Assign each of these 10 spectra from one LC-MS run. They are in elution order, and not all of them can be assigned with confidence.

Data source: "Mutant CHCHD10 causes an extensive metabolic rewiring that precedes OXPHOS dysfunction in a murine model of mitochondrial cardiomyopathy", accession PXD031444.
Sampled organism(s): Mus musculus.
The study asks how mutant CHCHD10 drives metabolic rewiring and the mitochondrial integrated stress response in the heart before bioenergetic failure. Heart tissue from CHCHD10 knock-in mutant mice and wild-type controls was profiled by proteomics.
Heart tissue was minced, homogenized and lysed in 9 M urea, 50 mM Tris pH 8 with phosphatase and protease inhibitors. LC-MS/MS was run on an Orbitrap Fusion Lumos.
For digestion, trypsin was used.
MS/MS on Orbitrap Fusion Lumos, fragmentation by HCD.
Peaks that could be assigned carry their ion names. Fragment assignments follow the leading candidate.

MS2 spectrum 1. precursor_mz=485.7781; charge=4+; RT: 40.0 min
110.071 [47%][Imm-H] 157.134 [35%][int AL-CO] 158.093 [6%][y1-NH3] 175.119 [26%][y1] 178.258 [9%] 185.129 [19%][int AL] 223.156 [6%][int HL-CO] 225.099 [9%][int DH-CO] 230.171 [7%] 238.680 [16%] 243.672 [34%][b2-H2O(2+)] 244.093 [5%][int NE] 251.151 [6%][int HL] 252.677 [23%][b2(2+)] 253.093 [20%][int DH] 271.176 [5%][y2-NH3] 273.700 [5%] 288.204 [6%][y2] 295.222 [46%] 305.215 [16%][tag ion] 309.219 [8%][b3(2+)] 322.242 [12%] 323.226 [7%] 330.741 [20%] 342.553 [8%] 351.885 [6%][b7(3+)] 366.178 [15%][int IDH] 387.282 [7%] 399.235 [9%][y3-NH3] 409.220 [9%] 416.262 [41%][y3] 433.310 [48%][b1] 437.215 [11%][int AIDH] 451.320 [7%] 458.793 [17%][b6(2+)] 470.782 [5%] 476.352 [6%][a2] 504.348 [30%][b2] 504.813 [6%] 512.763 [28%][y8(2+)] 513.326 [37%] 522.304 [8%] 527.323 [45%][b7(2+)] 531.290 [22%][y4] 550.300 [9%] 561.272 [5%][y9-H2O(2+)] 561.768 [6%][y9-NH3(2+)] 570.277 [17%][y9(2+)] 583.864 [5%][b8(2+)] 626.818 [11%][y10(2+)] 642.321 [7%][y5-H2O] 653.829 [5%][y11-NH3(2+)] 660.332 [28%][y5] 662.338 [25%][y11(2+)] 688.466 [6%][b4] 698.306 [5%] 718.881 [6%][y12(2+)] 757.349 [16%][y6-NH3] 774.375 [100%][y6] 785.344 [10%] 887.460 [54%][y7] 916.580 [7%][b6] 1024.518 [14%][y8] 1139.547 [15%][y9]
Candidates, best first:
1) [TMTpro]-KALAIDHLNEDQLR (prob. 98%)
Mods: a TMTpro tag on the N-terminus | Monoisotopic mass: 1939.0812 Da | Intensity explained: 79% | Source protein: Troponin T, cardiac muscle (Tnnt2, P50752) | Residues whose order the peaks leave open: none

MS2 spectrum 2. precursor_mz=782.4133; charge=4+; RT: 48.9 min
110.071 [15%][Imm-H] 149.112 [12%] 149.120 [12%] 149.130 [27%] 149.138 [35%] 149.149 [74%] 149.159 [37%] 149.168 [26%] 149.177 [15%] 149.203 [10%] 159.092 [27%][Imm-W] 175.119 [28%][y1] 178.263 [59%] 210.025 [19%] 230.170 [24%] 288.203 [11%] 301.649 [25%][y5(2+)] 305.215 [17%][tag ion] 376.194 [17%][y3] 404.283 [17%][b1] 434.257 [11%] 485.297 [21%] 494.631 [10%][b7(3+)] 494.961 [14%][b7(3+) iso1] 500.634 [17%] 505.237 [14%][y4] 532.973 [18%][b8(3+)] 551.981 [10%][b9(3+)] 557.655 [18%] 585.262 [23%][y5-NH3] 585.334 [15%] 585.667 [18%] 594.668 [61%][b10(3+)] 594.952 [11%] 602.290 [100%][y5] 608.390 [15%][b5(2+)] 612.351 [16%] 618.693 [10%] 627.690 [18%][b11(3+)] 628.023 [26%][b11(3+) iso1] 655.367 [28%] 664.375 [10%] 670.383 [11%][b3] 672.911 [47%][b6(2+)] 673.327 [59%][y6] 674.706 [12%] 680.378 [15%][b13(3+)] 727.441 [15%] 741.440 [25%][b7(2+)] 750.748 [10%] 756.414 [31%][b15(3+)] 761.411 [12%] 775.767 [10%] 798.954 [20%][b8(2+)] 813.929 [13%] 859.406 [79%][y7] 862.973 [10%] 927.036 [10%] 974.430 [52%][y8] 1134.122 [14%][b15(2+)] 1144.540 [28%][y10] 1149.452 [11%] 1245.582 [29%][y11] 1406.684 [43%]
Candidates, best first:
1) [TMTpro]-VHELK[TMTpro]EHN[Deamidated]GQVTGIDWAPESNR isolated at M+1 (prob. 90%)
Mods: a TMTpro tag on the N-terminus, a TMTpro tag on K5 and deamidation on N8 | Monoisotopic mass: 3124.6187 Da | Intensity explained: 56% | Source protein: Actin-related protein 2/3 complex subunit 1B (Arpc1b, Q9WV32) | Residues whose order the peaks leave open: H2-E3, L4-K5, S20-N21

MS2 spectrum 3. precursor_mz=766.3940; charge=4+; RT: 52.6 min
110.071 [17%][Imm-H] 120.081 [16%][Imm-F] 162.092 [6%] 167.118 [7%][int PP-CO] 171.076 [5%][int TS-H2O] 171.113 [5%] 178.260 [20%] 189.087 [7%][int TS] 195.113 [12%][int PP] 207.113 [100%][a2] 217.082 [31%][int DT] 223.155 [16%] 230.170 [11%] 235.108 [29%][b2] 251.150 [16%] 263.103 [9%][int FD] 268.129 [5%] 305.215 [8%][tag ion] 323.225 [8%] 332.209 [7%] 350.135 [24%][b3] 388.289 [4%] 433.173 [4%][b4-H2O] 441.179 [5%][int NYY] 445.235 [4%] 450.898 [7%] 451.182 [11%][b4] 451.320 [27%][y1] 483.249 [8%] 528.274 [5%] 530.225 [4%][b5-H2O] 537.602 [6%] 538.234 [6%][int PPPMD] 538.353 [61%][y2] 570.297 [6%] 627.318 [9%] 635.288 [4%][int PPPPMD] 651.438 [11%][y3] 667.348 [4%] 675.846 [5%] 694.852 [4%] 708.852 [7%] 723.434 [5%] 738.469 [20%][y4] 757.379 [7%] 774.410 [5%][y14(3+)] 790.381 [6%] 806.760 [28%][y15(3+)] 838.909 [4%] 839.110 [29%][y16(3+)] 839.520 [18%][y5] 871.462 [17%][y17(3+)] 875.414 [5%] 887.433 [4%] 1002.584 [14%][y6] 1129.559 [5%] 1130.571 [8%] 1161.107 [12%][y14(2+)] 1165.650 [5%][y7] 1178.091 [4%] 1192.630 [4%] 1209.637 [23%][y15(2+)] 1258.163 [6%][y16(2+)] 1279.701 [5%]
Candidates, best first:
1) SFDTPPPPMDEK[TMTpro]HNYYTSISK[TMTpro] (prob. 99%)
Mods: a TMTpro tag on K12 and a TMTpro tag on K21 | Monoisotopic mass: 3061.5352 Da | Intensity explained: 72% | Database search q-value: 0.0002 | Source protein: Phosphoglycerate mutase 2 (Pgam2, O70250) | Residues whose order the peaks leave open: S1-F2, P8-N14

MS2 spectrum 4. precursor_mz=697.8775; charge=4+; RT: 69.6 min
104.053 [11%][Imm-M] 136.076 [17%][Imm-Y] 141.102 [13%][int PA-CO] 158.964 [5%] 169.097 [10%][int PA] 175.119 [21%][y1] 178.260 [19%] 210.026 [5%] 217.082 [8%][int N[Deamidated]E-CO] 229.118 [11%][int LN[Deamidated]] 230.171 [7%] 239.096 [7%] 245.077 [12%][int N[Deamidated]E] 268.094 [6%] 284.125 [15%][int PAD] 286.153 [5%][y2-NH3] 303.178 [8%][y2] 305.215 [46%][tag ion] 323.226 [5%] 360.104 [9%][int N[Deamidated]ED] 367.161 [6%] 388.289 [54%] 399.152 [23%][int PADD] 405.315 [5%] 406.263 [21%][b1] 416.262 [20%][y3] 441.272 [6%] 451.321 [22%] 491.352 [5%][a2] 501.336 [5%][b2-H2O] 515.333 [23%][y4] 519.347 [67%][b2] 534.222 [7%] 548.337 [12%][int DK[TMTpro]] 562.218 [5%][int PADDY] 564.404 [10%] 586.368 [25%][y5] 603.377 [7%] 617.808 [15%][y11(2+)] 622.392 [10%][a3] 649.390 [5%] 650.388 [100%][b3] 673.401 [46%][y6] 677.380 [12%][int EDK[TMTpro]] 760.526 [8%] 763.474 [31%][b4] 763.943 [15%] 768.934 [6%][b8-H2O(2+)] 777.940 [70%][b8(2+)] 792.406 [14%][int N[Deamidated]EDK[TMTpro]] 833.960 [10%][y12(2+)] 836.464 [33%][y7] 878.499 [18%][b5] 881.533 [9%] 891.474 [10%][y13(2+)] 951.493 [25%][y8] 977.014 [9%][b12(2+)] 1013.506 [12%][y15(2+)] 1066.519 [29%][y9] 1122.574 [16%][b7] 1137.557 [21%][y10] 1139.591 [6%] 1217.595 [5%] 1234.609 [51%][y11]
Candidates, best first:
1) [TMTpro]-TLMLN[Deamidated]EDK[TMTpro]PADDYSAVLQR (prob. 90%)
Mods: a TMTpro tag on the N-terminus, deamidation on N5 and a TMTpro tag on K8 | Monoisotopic mass: 2787.4610 Da | Intensity explained: 81% | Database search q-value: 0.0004 | Source protein: Sarcalumenin (Srl, Q7TQ48) | Residues whose order the peaks leave open: none

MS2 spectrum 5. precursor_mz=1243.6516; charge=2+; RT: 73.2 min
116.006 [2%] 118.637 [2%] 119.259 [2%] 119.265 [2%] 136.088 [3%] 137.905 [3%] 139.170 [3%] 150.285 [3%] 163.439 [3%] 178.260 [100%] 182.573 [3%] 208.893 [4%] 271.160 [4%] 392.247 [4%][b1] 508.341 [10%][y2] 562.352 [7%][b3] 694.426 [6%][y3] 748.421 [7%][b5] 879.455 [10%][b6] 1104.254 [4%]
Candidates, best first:
1) [TMTpro]-SAVEGMPSNLDSEVAWGK[TMTpro] isolated at M+1 (prob. 90%)
Mods: a TMTpro tag on the N-terminus and a TMTpro tag on K18 | Monoisotopic mass: 2484.2816 Da | Intensity explained: 24% | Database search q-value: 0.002 | Source protein: Dystrophin (Dmd, P11531) | Residues whose order the peaks leave open: A2-V3, E4-G5, P7-A15, G17-K18

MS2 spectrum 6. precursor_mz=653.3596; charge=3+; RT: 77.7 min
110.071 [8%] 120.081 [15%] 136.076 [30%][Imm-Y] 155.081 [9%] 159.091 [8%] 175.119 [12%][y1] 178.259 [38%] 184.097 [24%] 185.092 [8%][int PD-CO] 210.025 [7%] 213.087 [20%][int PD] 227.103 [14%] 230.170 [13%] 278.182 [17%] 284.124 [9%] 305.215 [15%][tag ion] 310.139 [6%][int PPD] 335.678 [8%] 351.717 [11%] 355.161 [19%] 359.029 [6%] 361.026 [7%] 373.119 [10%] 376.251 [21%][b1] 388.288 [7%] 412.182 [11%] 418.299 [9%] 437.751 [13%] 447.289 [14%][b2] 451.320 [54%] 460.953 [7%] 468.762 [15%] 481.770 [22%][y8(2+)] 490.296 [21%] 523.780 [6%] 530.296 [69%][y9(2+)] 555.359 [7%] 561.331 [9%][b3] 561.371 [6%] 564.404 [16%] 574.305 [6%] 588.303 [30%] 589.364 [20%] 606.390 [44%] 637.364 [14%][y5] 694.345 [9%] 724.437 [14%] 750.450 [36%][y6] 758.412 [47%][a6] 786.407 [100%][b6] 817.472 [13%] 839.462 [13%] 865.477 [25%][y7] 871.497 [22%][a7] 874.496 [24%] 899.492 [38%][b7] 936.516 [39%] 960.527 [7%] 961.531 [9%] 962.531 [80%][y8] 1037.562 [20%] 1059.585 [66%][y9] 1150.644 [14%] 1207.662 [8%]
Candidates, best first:
1) [TMTpro]-AANN[Ammonia-loss]GALPPDLSYIVR (prob. 70%)
2) anything else (prob. 30%)

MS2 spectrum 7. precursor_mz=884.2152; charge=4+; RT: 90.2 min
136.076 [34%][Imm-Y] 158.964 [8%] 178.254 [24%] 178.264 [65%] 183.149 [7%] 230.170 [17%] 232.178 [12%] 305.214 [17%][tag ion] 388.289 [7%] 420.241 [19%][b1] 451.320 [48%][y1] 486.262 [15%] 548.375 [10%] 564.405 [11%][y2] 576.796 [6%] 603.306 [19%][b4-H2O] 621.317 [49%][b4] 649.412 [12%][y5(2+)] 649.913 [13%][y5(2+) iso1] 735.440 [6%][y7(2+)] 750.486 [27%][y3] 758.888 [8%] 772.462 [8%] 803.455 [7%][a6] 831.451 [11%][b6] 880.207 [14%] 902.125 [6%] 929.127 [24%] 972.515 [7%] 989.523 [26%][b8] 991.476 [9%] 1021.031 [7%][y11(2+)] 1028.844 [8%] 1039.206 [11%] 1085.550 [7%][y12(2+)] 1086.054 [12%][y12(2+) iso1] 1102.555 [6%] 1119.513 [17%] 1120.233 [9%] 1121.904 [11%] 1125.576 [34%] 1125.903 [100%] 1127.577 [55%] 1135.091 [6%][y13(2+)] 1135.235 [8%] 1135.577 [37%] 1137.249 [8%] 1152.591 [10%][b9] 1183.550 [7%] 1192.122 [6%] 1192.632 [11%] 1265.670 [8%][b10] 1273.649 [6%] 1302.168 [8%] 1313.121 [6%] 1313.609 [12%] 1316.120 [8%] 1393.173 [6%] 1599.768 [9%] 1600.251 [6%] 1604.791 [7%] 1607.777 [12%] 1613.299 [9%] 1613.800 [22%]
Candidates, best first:
1) [TMTpro]-DGGSPITGYLVEYQEEGDK[TMTpro]DWIK[TMTpro] with a sodium ion in place of a proton (+21.982 Da) (unlocalised) (prob. 90%)
Source protein: Titin (Ttn, A2ASS6)

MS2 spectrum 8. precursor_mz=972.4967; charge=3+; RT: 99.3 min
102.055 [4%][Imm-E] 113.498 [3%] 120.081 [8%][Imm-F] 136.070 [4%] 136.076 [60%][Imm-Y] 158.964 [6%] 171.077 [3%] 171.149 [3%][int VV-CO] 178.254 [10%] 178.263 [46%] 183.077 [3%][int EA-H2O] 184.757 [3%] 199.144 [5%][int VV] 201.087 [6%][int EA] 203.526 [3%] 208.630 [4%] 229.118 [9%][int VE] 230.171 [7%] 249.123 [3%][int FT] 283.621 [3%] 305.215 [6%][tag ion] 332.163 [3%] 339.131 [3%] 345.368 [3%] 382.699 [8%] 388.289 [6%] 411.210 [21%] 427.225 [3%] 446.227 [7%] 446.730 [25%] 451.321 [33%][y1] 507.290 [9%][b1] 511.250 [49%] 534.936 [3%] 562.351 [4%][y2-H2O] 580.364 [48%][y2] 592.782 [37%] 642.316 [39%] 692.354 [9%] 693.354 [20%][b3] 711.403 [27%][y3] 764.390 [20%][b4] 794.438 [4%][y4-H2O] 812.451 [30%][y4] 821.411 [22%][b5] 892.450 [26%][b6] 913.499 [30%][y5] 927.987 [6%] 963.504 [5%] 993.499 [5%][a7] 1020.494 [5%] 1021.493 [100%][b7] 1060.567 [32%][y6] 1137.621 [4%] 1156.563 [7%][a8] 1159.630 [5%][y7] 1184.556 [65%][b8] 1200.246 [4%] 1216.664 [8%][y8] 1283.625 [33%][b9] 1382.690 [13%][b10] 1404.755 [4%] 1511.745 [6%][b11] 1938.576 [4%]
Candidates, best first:
1) [TMTpro]-W[Oxidation]GEAGAEYVVESTGVFTTMEK[TMTpro] (prob. 90%)
Mods: a TMTpro tag on the N-terminus, oxidation on W1 and a TMTpro tag on K21 | Monoisotopic mass: 2914.4556 Da | Intensity explained: 66% | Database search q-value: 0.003 | Residues whose order the peaks leave open: G2-E3, S12-T13

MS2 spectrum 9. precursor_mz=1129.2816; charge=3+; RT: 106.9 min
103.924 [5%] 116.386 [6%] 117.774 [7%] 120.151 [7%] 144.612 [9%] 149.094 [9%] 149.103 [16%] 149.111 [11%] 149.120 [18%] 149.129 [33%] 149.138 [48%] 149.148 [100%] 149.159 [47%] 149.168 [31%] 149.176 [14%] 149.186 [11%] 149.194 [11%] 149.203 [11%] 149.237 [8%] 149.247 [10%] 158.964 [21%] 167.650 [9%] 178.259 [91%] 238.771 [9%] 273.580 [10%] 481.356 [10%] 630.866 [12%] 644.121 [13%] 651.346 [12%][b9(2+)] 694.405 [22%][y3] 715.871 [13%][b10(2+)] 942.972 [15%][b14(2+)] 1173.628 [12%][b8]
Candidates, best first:
1) [TMTpro]-ILFHGEGDQEPELDPGDVIIVLDQK[TMTpro] isolated at M+1 (prob. 60%)
2) anything else (prob. 40%)

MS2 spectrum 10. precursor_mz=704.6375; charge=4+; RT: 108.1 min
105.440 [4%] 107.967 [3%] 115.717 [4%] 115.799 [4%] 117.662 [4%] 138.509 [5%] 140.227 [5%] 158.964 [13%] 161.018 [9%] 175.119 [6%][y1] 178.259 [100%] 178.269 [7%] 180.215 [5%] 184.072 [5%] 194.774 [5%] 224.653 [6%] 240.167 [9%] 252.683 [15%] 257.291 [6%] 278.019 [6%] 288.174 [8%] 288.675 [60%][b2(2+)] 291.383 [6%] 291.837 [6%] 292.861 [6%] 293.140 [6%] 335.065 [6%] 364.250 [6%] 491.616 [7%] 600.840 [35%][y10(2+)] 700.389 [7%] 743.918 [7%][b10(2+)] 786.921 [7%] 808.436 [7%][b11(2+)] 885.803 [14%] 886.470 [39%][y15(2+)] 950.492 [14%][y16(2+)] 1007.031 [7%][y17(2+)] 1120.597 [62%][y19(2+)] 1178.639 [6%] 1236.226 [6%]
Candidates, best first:
1) [TMTpro]-RN[Deamidated]NLLQAELEELRAVVEQTER (prob. 70%)
2) [TMTpro]-RNN[Deamidated]LLQAELEELRAVVEQTER (prob. 5%)
3) anything else (prob. 25%)